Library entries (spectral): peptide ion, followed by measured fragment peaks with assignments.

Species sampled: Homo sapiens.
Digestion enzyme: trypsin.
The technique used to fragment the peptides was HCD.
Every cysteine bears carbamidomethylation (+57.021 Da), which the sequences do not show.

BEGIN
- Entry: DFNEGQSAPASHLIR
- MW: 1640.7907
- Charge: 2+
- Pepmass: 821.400
| peak_mz | Intensity | annotation |
| ----- | ----- | ----- |
| 175.119 | 131 | y1 |
| 216.097 | 34 | internal-QS |
| 226.082 | 45 | internal-NE-18 |
| 235.107 | 173 | a2 |
| 244.093 | 133 | internal-NE |
| 246.155 | 36 |  |
| 262.118 | 45 | internal-FN |
| 263.102 | 94 | b2 |
| 288.134 | 28 |  |
| 288.203 | 72 | y2 |
| 301.113 | 46 | internal-NEG |
| 325.149 | 29 |  |
| 343.159 | 53 |  |
| 377.145 | 133 | b3 |
| 401.287 | 67 | y3 |
| 429.172 | 33 | internal-NEGQ |
| 489.158 | 28 | b4-17 |
| 506.185 | 98 | b4 |
| 538.346 | 75 | y4 |
| 560.279 | 120 |  |
| 563.208 | 51 | b5 |
| 568.810 | 34 | y11^2+ |
| 624.327 | 31 | y12-18^2+ |
| 625.382 | 67 | y5 |
| 633.333 | 36 | y12^2+ |
| 646.242 | 29 |  |
| 659.350 | 64 |  |
| 672.330 | 123 |  |
| 674.242 | 39 | b6-17 |
| 690.355 | 59 | y13^2+ |
| 690.853 | 70 | y13^2+ M+1 |
| 691.264 | 31 | b6 |
| 741.414 | 35 |  |
| 751.357 | 28 |  |
| 755.379 | 35 | y14-17^2+ |
| 763.887 | 29 | y14^2+ |
| 769.381 | 28 |  |
| 778.299 | 43 | b7 |
| 793.468 | 999 | y7 |
| 812.399 | 52 | precursor-18^2+ |
| 812.896 | 160 | precursor-17^2+ |
| 814.301 | 30 |  |
| 815.289 | 35 |  |
| 831.325 | 28 | b8-18 |
| 832.309 | 36 | b8-17 |
| 849.333 | 31 | b8 |
| 864.508 | 267 | y8 |
| 933.517 | 30 | y9-18 |
| 950.466 | 32 |  |
| 951.536 | 544 | y9 |
| 1007.489 | 128 |  |
| 1052.502 | 31 |  |
| 1062.570 | 38 | y10-17 |
| 1079.604 | 127 | y10 |
| 1094.519 | 173 |  |
| 1119.590 | 50 | y11-17 |
| 1136.616 | 367 | y11 |
| 1138.605 | 31 |  |
| 1265.665 | 104 | y12 |
| 1280.599 | 52 |  |
| 1281.597 | 71 |  |
| 1282.612 | 179 |  |
| 1379.691 | 39 | y13 |
| 1467.659 | 30 |  |
END
Assignment confidence: 0.99